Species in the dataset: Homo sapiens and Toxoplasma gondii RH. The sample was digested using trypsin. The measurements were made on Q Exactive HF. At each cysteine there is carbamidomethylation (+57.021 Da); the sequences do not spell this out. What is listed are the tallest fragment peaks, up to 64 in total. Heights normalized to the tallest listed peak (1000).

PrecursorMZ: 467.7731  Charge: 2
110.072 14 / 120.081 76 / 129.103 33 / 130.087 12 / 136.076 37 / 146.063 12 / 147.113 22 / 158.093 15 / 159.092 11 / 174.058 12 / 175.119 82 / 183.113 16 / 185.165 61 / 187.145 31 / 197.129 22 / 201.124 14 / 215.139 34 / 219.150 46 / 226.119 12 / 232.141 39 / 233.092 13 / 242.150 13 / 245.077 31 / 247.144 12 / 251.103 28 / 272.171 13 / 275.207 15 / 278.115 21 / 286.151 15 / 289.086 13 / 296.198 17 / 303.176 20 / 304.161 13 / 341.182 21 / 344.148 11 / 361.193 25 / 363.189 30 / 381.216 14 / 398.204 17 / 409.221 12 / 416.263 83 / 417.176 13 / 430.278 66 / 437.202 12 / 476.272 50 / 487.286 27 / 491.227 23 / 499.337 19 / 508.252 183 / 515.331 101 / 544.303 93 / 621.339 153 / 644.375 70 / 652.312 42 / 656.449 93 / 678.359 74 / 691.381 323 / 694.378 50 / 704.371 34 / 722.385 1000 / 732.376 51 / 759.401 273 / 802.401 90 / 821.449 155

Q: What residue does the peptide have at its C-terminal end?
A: The residue is arginine (R).

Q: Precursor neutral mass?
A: 933.532 Da, from (m/z − 1.00728) × 2.

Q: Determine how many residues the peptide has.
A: 8 residues in total.

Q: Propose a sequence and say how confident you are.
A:
#1 IVTIFEGR (99%)

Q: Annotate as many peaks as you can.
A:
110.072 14 ? / 120.081 76 immonium F / 129.103 33 ? / 130.087 12 ? / 136.076 37 ? / 146.063 12 ? / 147.113 22 ? / 158.093 15 y1-17 / 159.092 11 ? / 174.058 12 ? / 175.119 82 y1 / 183.113 16 int VT-18 / 185.165 61 a2 / 187.145 31 int TI-28 / 197.129 22 int TI-18 / 201.124 14 int VT / 215.139 34 int TI / 219.150 46 ? / 226.119 12 ? / 232.141 39 y2 / 233.092 13 ? / 242.150 13 ? / 245.077 31 ? / 247.144 12 ? / 251.103 28 ? / 272.171 13 ? / 275.207 15 ? / 278.115 21 ? / 286.151 15 ? / 289.086 13 ? / 296.198 17 b3-18 / 303.176 20 ? / 304.161 13 ? / 341.182 21 ? / 344.148 11 ? / 361.193 25 ? / 363.189 30 ? / 381.216 14 ? / 398.204 17 ? / 409.221 12 ? / 416.263 83 ? / 417.176 13 ? / 430.278 66 ? / 437.202 12 ? / 476.272 50 ? / 487.286 27 ? / 491.227 23 y4-17 / 499.337 19 ? / 508.252 183 y4 / 515.331 101 ? / 544.303 93 ? / 621.339 153 y5 / 644.375 70 ? / 652.312 42 ? / 656.449 93 ? / 678.359 74 ? / 691.381 323 ? / 694.378 50 ? / 704.371 34 y6-18 / 722.385 1000 y6 / 732.376 51 ? / 759.401 273 ? / 802.401 90 ? / 821.449 155 y7

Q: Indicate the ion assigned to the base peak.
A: At m/z 722.385: y6, corresponding to the last 6 residues (TIFEGR), charge 1+.